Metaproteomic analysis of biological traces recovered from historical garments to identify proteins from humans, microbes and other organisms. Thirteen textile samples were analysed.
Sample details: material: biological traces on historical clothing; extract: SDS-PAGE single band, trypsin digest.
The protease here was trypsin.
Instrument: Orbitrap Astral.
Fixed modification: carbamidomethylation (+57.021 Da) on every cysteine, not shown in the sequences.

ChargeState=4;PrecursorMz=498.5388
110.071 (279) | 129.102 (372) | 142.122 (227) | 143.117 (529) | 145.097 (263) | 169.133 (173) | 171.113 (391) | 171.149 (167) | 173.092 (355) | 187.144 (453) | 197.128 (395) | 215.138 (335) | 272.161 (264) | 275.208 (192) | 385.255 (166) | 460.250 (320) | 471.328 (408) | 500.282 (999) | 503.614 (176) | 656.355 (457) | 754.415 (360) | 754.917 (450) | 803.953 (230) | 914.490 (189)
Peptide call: LTAVVPVHFINEEAPVKK
Reliability: good, 90%
Mods: none; Formula: C93H151N23O25; Precursor error: +0.5 ppm; Intensity explained: 73%; Backbone bonds with an ion: 7 of 17; Neutral mass: 1990.126 Da
Peak annotations: H immonium (110.071); y1-H2O (129.102); internal AV-CO (143.117); internal TA-CO (145.097); internal AV (171.113); internal TA (173.092); a2 (187.144); b2-H2O (197.128); b2 (215.138); internal TAV (272.161); y2 (275.208); y4 (471.328); y11++ (656.355); y13++ (754.415); y13++ isotope (754.917); y14++ (803.953); y8 (914.490)